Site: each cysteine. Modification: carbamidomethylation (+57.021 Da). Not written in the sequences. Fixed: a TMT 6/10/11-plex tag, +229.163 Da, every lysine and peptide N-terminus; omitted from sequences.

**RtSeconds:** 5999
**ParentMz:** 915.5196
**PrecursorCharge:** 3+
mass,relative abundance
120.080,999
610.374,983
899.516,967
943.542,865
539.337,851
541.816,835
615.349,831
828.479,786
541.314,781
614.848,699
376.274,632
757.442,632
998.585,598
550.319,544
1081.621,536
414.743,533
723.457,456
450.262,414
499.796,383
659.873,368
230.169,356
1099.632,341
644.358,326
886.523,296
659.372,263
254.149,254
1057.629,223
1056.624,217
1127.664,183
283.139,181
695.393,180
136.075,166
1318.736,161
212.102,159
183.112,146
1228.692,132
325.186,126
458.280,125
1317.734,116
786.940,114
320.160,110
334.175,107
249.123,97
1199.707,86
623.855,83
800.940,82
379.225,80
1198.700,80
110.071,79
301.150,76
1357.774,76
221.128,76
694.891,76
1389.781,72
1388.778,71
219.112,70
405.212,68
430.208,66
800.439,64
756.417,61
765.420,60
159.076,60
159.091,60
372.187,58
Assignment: VEWIAAVTFAAGTAALGYLAYK
Confidence in the match: high
Runners-up: n/a
PTMs: only the fixed ones
Elemental formula: C126[13C]8H204N26[15N]2O33
Error: +0.5 ppm
Intensity explained: 61%
Order taken from the database: V1-E2, F9-A10, G12-T13
Identified fragments: 120.080 -> imm. F, 136.075 -> imm. Y, 159.076 -> int. GT, 159.091 -> imm. W, 219.112 -> int. FA, 221.128 -> int. TF-CO, 230.169 -> tag ion, 249.123 -> int. TF, 301.150 -> int. AAGT, 320.160 -> int. TFA, 334.175 -> int. LGY, 376.274 -> y1+, 405.212 -> int. ALGY, 458.280 -> b2+, 539.337 -> y2+, 610.374 -> y3+, 644.358 -> b3+, 723.457 -> y4+, 757.442 -> b4+, 828.479 -> b5+, 886.523 -> y5+, 899.516 -> b6+, 943.542 -> y6+, 998.585 -> b7+, 1056.624 -> y7+, 1057.629 -> y7+ iso1, 1081.621 -> b8-H2O+, 1099.632 -> b8+, 1127.664 -> y8+, 1198.700 -> y9+, 1199.707 -> y9+ iso1, 1228.692 -> b9-H2O+, 1317.734 -> b10+, 1318.736 -> b10+ iso1, 1388.778 -> b11+, 1389.781 -> b11+ iso1

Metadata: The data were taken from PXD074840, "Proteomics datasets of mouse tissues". This sample is of Mus musculus origin. Sample details: strain: C57BL/6N; sex: male and female mixed in TMT set. Digestion of the proteins employed trypsin. Fragmentation: HCD; instrument: Orbitrap Exploris 240.